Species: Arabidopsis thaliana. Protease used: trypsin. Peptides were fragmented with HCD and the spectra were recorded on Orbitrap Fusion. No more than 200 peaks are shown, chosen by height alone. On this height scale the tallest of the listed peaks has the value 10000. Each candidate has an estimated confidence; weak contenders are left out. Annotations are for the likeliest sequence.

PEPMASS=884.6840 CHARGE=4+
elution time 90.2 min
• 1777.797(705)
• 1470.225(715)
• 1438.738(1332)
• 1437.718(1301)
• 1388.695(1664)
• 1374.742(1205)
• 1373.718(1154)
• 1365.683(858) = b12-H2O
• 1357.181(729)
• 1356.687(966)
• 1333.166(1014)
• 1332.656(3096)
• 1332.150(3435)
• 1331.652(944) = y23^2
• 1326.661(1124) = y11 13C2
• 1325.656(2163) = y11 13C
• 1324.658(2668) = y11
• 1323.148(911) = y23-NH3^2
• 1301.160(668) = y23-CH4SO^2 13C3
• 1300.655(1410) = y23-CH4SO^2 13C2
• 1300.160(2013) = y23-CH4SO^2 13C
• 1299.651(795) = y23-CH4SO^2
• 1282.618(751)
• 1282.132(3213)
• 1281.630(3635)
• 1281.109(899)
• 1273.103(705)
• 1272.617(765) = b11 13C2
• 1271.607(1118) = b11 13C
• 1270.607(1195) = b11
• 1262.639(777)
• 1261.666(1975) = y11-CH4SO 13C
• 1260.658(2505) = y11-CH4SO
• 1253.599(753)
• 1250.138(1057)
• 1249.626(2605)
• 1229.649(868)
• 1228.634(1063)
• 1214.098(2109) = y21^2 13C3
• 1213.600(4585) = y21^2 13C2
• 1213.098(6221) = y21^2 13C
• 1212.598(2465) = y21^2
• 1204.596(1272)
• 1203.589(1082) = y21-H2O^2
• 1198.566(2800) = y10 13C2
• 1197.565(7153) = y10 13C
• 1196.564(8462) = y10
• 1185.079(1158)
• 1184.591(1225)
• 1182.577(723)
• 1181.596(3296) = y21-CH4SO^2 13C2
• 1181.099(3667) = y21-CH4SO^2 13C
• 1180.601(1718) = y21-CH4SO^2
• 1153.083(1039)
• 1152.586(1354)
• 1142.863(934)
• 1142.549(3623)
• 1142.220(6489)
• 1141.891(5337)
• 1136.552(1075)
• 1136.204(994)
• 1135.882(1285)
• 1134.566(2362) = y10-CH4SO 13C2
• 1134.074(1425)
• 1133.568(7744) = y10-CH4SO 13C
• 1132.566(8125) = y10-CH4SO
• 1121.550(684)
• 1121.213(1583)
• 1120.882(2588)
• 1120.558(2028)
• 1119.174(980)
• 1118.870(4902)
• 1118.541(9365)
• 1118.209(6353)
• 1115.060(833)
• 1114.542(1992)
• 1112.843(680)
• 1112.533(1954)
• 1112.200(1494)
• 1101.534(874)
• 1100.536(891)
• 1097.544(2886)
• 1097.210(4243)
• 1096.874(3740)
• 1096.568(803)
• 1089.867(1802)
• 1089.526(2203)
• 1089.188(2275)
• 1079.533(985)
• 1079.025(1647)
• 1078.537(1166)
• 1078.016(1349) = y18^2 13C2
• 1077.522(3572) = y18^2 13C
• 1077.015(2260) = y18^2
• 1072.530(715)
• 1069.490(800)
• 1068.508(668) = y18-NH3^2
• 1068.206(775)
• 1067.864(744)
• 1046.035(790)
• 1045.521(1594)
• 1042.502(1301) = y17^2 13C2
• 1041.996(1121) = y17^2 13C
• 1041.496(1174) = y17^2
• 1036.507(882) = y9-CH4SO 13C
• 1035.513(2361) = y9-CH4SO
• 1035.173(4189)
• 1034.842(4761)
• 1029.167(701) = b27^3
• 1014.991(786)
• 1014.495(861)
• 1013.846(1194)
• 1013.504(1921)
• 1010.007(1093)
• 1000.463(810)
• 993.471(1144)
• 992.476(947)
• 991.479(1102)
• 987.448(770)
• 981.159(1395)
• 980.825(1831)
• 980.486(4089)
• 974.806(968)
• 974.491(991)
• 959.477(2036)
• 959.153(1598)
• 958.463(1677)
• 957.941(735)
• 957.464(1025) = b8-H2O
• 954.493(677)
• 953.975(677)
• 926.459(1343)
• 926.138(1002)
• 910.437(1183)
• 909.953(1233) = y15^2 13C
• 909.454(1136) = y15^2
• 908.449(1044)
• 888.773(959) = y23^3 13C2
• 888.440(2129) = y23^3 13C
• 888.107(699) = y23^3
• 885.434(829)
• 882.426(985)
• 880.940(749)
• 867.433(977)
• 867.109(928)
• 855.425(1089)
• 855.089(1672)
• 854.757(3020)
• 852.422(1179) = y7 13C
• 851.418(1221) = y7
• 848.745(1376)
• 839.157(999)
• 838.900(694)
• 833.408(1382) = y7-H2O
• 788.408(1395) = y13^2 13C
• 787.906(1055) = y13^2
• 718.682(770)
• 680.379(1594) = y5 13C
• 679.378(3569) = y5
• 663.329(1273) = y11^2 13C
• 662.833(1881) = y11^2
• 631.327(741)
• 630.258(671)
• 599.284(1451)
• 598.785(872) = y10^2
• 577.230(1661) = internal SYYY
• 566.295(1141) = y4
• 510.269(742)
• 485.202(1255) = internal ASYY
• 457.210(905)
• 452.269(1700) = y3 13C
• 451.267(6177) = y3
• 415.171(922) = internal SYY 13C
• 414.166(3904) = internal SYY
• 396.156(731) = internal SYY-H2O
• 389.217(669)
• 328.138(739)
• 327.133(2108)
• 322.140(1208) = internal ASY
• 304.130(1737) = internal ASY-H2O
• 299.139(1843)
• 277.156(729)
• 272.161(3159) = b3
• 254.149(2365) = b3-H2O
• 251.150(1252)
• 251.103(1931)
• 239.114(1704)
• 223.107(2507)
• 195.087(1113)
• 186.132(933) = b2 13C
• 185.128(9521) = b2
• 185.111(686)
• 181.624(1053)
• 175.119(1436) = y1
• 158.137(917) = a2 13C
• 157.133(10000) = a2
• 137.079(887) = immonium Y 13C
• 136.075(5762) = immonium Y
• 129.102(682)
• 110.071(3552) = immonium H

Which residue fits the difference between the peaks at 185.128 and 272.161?
That is a gap of 87.033, so it matches serine (S) (residue mass 87.032).

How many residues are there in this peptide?
Peptide length = 30 residues.

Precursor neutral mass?
Subtract 1.00728 from the m/z and multiply the result by 4: 3534.707 Da.

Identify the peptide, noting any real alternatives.
IASYYYITHGTIATYNEHLKPTM[Oxidation]GDIDLYR, probability 99%

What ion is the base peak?
The peak at m/z 157.133 is the ion a2, which here means the first 2 residues (IA), charge 1+, minus CO.